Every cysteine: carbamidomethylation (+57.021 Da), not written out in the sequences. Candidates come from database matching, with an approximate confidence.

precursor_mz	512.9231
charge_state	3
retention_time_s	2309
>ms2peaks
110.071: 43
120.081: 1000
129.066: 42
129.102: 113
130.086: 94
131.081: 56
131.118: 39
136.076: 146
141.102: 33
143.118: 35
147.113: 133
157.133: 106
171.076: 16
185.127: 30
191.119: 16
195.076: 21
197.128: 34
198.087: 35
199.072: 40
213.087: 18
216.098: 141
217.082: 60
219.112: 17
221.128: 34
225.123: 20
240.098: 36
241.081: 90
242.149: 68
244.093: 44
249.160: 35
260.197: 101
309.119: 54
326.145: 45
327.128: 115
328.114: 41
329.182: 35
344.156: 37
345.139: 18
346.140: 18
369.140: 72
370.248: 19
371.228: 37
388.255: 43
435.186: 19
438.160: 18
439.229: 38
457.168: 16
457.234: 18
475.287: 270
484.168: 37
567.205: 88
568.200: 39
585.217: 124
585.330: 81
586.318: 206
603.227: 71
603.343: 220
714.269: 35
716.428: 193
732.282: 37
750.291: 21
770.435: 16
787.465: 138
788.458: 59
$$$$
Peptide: EEQDTFALQSQLK [99%]
PTMs: none | Theoretical neutral mass: 1535.7468 Da | Intensity explained: 79% | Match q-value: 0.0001 | From protein: Acetyl-CoA C-acetyltransferase (F7218_07425, A0A7K1P1U1) | Species: Helicobacter pylori
Assignments: 120.08 immonium F, 129.10 y1-H2O, 130.09 y1-NH3, 147.11 y1, 157.13 int AL-CO, 185.13 int AL, 191.12 int FA-CO, 198.09 int QS-H2O, 199.07 int DT-H2O, 216.10 int QS, 217.08 int DT, 219.11 int FA, 241.08 b2-H2O, 242.15 int LQ, 244.09 int QD, 260.20 y2, 326.15 int QSQ-H2O, 327.13 int QDT-H2O, 329.18 int LQS, 344.16 int QSQ, 345.14 int QDT, 369.14 b3-H2O, 371.23 y3-NH3, 388.26 y3, 435.19 int DTFA, 475.29 y4, 484.17 b4-H2O, 585.22 b5-H2O, 585.33 y5-H2O, 586.32 y5-NH3, 603.23 b5, 603.34 y5, 716.43 y6, 732.28 b6-H2O, 750.29 b6, 770.44 y7-NH3, 787.47 y7

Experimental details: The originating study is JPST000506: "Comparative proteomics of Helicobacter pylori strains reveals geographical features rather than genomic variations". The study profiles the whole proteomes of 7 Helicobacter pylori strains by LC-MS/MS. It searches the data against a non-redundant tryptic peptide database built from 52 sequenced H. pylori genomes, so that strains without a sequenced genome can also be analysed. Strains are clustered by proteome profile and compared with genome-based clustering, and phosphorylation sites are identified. Experimental condition: organism: Helicobacter pylori. Protease: trypsin.